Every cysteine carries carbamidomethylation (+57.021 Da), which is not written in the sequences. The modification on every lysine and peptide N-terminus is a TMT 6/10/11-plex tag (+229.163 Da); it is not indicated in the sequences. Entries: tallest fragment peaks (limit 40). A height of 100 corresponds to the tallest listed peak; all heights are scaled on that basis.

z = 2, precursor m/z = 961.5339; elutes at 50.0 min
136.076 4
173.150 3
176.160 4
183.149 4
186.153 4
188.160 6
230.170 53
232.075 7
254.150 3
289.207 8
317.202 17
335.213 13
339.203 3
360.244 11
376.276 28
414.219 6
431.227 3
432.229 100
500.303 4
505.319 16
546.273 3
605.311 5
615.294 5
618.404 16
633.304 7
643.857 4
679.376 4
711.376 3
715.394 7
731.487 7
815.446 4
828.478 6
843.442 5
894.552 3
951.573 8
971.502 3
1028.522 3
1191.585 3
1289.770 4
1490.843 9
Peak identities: y1 +K (376.276), y2 +E (505.319), y3 +I (618.404), y4 +I (731.487), y5 +Y (894.552), y6 +G (951.573), y9 +PIQ (1289.770), y12 +GGS (1490.843), b1 +S (317.202), b2 +D (432.229), b4 +GG (546.273), b5 +S (633.304), b7 +PI (843.442), b8 +Q (971.502), b9 +G (1028.522), b10 +Y (1191.585), b2-18 (414.219), b5-18 (615.294), a1 (289.207), a5 (605.311), a7 (815.446), PIQ internal (339.203), immonium Y (136.076), tag ion (230.170)
Call: SDGGSPIQGYIIEK
Reliability: 99%
Calculated mass: 1921.0562 Da; Matched intensity: 79%; Source protein: Titin (Ttn, A2ASS6); Location: 17109-17122; Protein's organism: Mus musculus; Precursor neutral mass: 1921.053 Da; Order not shown by the fragments: P6-I7

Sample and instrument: The sample originates from Mus musculus. The peptides result from digestion with trypsin. Fragmentation by HCD; spectra measured on Q Exactive.